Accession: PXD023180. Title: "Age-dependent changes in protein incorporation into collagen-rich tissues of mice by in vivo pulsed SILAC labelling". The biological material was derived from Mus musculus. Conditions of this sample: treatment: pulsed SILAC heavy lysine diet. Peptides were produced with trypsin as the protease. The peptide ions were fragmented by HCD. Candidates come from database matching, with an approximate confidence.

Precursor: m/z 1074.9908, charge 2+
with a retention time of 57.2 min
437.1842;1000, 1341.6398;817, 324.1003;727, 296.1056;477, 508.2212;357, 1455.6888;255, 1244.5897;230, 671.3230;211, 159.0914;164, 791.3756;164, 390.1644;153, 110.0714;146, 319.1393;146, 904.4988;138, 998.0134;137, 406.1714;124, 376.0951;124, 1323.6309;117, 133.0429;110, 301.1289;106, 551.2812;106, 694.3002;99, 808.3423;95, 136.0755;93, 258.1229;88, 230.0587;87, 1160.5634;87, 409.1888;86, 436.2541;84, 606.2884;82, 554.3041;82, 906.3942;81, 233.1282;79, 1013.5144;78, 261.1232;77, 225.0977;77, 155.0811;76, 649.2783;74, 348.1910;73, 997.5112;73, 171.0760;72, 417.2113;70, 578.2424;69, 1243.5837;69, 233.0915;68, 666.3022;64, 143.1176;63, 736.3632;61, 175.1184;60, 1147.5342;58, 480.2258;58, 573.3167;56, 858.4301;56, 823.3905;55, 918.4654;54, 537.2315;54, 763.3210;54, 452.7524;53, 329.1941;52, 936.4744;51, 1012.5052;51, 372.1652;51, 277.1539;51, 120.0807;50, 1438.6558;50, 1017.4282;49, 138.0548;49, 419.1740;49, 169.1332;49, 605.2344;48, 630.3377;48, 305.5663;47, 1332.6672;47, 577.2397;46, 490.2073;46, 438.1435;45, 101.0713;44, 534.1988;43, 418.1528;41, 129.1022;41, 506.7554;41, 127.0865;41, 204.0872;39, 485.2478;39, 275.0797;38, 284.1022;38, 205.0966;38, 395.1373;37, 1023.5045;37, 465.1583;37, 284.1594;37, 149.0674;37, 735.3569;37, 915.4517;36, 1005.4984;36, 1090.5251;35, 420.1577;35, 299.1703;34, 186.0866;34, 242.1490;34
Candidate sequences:
1. C[Carbamidomethyl]YLAWNPPLQDGGASISHY (very strong)
Modified residues: carbamidomethylation on C1 | Calculated mass: 2147.9735 Da | Mass error: -3.0 ppm | Intensity explained: 65% | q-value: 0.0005 | Source protein: Titin (Ttn, A2ASS6) | Taxon: Mus musculus | Observed mass: 2147.967 Da | Peptide ends: one end was not made by the enzyme
Annotated peaks: 319.1393 y2; 406.1714 y3; 606.2884 y5; 906.3942 y9; 1147.5342 y11; 1244.5897 y12; 1341.6398 y13; 671.3230 y13++; 1455.6888 y14; 324.1003 b2; 437.1842 b3; 508.2212 b4; 694.3002 b5; 808.3423 b6; 1243.5837 b10; 301.1289 y2-H2O; 1017.4282 y10-NH3; 1323.6309 y13-H2O; 1438.6558 y14-NH3; 419.1740 b3-H2O; 490.2073 b4-H2O; 133.0429 a1; 296.1056 a2; 409.1888 a3; 480.2258 a4; 666.3022 a5; 186.0866 GGA internal; 225.0977 SH internal; 242.1490 LQ internal; 258.1229 AW internal; 277.1539 YL internal; 348.1910 YLA internal; 372.1652 AWN internal; 436.2541 PPLQ internal; 485.2478 LAWN internal; 551.2812 PPLQD internal; 101.0713 Q immonium; 110.0714 H immonium; 136.0755 Y immonium; 159.0914 W immonium